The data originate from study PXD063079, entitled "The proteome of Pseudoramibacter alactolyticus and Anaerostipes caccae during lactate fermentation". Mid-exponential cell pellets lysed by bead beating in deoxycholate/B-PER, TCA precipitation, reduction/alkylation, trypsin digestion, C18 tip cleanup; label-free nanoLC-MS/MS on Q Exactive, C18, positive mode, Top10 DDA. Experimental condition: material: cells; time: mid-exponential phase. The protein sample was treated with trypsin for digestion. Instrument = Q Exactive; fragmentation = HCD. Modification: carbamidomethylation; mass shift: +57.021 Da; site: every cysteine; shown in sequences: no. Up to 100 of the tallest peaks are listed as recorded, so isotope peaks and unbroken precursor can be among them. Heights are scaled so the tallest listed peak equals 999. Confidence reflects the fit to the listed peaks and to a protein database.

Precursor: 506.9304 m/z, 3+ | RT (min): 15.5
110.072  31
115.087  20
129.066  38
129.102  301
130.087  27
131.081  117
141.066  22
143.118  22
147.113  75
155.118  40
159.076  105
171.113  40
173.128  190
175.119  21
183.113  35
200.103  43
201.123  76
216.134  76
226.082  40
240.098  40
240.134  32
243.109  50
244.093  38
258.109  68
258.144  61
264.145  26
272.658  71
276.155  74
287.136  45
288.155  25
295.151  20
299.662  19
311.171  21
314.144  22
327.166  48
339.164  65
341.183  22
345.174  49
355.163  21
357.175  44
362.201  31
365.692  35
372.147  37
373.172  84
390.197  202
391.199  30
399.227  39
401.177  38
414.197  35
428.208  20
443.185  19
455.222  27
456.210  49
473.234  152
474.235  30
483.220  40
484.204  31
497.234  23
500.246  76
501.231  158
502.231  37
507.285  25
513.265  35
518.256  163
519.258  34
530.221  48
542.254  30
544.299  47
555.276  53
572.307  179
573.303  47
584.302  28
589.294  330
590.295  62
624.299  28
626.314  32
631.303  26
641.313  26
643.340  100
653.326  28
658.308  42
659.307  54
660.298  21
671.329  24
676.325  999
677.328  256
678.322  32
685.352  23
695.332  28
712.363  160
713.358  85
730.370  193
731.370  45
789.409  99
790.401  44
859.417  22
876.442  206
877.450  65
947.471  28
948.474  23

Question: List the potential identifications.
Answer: SKEQVASISAQNEK 99%

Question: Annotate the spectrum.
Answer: 129.102 y1-H2O, 130.087 y1-NH3, 131.081 int AS-CO, 141.066 int AS-H2O, 143.118 int VA-CO, 147.113 y1, 159.076 int AS, 171.113 int VA, 173.128 int SI-CO, 183.113 int SI-H2O, 200.103 int AQ, 201.123 int SI, 216.134 b2, 226.082 int NE-H2O, 240.098 int EQ-H2O, 243.109 int QN, 244.093 int NE, 258.109 int EQ, 258.144 y2-H2O, 276.155 y2, 287.136 int SAQ, 288.155 int SIS, 295.151 y5²⁺, 314.144 int AQN, 327.166 b3-H2O, 345.174 b3, 357.175 b7-NH3²⁺, 365.692 b7²⁺, 373.172 y3-NH3, 390.197 y3, 391.199 y3+i, 401.177 int SAQN, 443.185 int AQNE, 455.222 b4-H2O, 456.210 b4-NH3, 473.234 b4, 474.235 b4+i, 500.246 y4-H2O, 501.231 y4-NH3, 502.231 y4-NH3+i, 518.256 y4, 519.258 y4+i, 555.276 b5-NH3, 572.307 b5, 589.294 y5, 590.295 y5+i, 626.314 b6-NH3, 643.340 b6, 658.308 y6-H2O, 676.325 y6, 677.328 y6+i, 678.322 b13-NH3²⁺, 712.363 b7-H2O, 730.370 b7, 731.370 b7+i, 789.409 y7, 859.417 y8-NH3, 876.442 y8, 877.450 y8+i, 947.471 y9, 948.474 y9+i

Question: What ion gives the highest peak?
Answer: Ion y6 is the peak at m/z 676.325: the last 6 residues (SAQNEK), charge 1+.

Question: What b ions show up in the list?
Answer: b2, b3, b4, b5, b6 and b7.

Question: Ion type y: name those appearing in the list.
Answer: y1, y2, y3, y4, y5, y6, y7, y8 and y9.

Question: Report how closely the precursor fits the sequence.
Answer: Against the calculated m/z of 506.9301, the error is +0.5 ppm.